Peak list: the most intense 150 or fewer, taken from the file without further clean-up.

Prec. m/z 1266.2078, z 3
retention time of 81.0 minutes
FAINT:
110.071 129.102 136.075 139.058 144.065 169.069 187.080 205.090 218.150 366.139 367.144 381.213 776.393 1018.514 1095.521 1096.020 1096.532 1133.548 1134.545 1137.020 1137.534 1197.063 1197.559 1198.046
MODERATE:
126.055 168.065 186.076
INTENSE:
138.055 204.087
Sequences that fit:
1. YELRVDLEDFENNTAYAK carrying about 1607 Da of N-glycan of unsettled composition (0.90)
Measured neutral mass: 3795.602 Da
Fragment matches: ox HexNAc fragment 138.055 | ox HexNAc 204.087 | ox HexNAc-2H2O 168.065 | ox HexNAc-H2O 186.076 | ox HexHexNAc 366.139 | ox HexNAc fragment 144.065 | Y1^2+ 13C 1197.559 | ox HexNAc fragment 13C 139.058 | ox HexNAc 13C 205.090 | b9 1133.548 | Y1^2+ 1197.063 | b6 776.393 | Imm-Y 136.075 | Y0^2+ 1095.521 | b9 13C 1134.545 | ox HexNAc-2H2O 13C 169.069 | y3 381.213 | Y0^2+ 13C 1096.020 | ox HexHexNAc 13C 367.144 | y1-H2O 129.102 | b8 1018.514 | y2 218.150 | ox HexNAc-H2O 13C 187.080

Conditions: The biological material was derived from Mus musculus. The study maps site-specific N-glycoforms across six mouse tissues (kidney, liver, pancreas, spleen, stomach, testis) to compare glycan heterogeneity between tissues. It uses an MS1-based glycopeptide detection method (Glyco-RIDGE). Glycopeptides were desialylated and some were fractionated on reversed-phase (ODS) before LC-MS. The sample: material: stomach. The digest was prepared with trypsin. Spectra were acquired on LTQ Orbitrap Velos.